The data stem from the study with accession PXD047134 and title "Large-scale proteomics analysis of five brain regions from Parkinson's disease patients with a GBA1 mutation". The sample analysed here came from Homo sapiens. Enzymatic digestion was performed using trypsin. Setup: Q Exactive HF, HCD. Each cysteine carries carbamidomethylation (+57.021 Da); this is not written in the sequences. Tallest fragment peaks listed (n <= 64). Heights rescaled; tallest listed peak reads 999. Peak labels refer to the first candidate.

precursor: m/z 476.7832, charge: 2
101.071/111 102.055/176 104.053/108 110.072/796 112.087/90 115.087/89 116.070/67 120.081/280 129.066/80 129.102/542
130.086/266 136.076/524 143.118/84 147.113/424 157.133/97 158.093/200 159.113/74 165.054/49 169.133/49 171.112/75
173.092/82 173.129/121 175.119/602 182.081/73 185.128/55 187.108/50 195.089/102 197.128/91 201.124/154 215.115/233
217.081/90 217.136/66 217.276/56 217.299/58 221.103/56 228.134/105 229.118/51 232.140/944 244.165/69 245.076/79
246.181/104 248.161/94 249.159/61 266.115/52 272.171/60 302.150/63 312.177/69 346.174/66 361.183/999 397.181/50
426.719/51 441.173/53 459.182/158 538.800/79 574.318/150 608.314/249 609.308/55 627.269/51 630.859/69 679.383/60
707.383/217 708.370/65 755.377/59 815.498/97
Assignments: 147.113 y1, 246.181 y2, 815.498 y8, 195.089 b2, 608.314 b6, 707.383 b7, 129.102 y1-H2O, 130.086 y1-NH3, 110.072 Imm-H
Best hit: HGLSVNVVK (prob. 99%)
Elemental formula: C42H73N13O12
Theoretical neutral mass: 951.5502 Da
Backbone bonds with an ion: 5 of 8
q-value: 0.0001
From protein: WD repeat and FYVE domain-containing protein 3 (WDFY3, Q8IZQ1)
Residues: 245-253
Observed mass: 951.552 Da
Residues whose order the peaks leave open: L3-N6